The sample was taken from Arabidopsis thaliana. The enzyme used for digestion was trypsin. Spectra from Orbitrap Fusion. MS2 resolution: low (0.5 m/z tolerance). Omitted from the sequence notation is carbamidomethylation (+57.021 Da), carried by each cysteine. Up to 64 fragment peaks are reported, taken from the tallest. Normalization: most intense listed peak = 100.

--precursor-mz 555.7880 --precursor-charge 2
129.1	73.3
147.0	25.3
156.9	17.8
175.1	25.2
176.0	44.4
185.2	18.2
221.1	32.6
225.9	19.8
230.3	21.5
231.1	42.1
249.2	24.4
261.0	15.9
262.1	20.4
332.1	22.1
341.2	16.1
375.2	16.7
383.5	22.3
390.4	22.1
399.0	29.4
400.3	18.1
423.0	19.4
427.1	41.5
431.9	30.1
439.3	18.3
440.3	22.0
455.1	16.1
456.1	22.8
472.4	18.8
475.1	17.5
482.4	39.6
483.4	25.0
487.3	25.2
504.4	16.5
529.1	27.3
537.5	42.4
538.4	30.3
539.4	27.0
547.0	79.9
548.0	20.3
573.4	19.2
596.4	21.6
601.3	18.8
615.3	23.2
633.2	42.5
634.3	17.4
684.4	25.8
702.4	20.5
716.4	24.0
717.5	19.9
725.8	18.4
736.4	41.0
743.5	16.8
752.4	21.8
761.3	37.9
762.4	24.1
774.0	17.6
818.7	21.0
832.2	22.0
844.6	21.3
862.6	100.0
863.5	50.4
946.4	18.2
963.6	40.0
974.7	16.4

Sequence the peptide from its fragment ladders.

Neutral precursor mass: 1109.561 Da, from m/z 555.7880 at charge 2+.

From the C-terminus, the y series, with water plus one proton (19.018) as its origin:
y2 262.1: +243.1 = a gap consistent with D + K/Q, or E + N, or G + W, or R + S
y3 375.2: +113.1 = L/I
y4 504.4: +129.2 = E
y5 633.2: +128.8 = E
y6 761.3: +128.1 = K/Q
y7 862.6: +101.3 = T
y8 963.6: +101.0 = T
Step from the last y ion to MH+: 147.0 = F

b ladder, starting at 1.007 for a proton, read from the N-terminus:
b2 249.2: +248.2 = a gap consistent with F + T, or M(+15.99) + T
b? 736.4: +487.2 = a gap of unknown composition
Last b -> MH+ - H2O (whole peptide): 356.2 = a gap of unknown composition

From these steps alone: FTT(K/Q)EEL[gap 243.1]. Mass does not tell L from I, so L stands for either.

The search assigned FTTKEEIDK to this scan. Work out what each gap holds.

Gap 243.1 -> DK (243.122)
Whole peptide: calculated 1109.560 Da, measured 1109.561.

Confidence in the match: almost certain, 99%
Ion assignments: y(1)-H2O = 129.1, a(2) = 221.1, b(2)-H2O = 231.1, b(2) = 249.2, y(2) = 262.1, b(3)-H2O = 332.1, y(3) = 375.2, y(7)++ = 431.9, y(8)++ = 482.4, y(4)-NH3 = 487.3, y(4) = 504.4, parent-H2O++ = 547.0, y(5)-H2O = 615.3, y(5) = 633.2, y(5) iso1 = 634.3, b(6) = 736.4, y(6)-H2O = 743.5, y(6) = 761.3, y(6) iso1 = 762.4, y(7) = 862.6, y(7) iso1 = 863.5, y(8) = 963.6